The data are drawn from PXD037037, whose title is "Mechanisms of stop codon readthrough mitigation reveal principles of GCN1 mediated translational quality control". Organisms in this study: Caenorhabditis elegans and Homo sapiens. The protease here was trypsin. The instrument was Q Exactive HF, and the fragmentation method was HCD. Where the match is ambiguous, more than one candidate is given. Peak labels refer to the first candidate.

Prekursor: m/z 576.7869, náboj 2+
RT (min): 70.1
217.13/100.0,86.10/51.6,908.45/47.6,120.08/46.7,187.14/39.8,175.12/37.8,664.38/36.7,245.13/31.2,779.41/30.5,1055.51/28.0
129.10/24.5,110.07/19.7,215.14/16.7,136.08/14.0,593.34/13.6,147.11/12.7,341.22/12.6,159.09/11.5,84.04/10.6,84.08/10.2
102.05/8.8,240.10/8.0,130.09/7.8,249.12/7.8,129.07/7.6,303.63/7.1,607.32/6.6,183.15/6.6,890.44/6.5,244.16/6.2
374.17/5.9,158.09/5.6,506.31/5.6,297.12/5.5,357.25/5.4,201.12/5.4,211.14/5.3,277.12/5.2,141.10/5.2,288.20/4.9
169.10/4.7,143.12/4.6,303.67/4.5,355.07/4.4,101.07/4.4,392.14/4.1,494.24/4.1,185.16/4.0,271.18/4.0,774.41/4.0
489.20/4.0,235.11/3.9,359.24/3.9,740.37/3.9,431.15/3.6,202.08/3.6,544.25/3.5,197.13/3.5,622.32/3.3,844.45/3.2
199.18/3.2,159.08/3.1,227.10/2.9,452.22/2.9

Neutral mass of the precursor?
Neutral mass: 1151.559 Da; formula: (m/z − 1.00728) × 2.

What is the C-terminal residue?
Arginine, R.

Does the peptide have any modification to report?
No, none.

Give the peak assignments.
[(175.12, "y1 +R"), (288.20, "y2 +L"), (359.24, "y3 +A"), (506.31, "y4 +F"), (593.34, "y5 +S"), (664.38, "y6 +A"), (779.41, "y7 +D"), (908.45, "y8 +E"), (1055.51, "y9 +F"), (245.13, "b2 +PF"), (374.17, "b3 +E"), (489.20, "b4 +D"), (158.09, "y1-17"), (271.18, "y2-17"), (890.44, "y8-18"), (217.13, "a2"), (159.08, "int AS"), (235.11, "int SF"), (249.12, "int FE-28"), (277.12, "int FE"), (392.14, "int FED"), (84.04, "E-18 immonium"), (86.10, "L/I immonium"), (102.05, "E immonium"), (120.08, "F immonium")]

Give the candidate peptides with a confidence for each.
PFEDASFALR
Assignment confidence: very strong, 99%
Other possibilities: nothing close

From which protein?
Peptidyl-prolyl cis-trans isomerase NIMA-interacting 1 (PIN1, Q13526, Homo sapiens), residues 133 to 142.

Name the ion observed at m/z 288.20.
For m/z 288.20, the assignment is y2: the last 2 residues (LR), charge 1+.

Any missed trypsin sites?
No site was missed.

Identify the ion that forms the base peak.
m/z 217.13 corresponds to a2, i.e. the first 2 residues (PF), charge 1+, minus CO.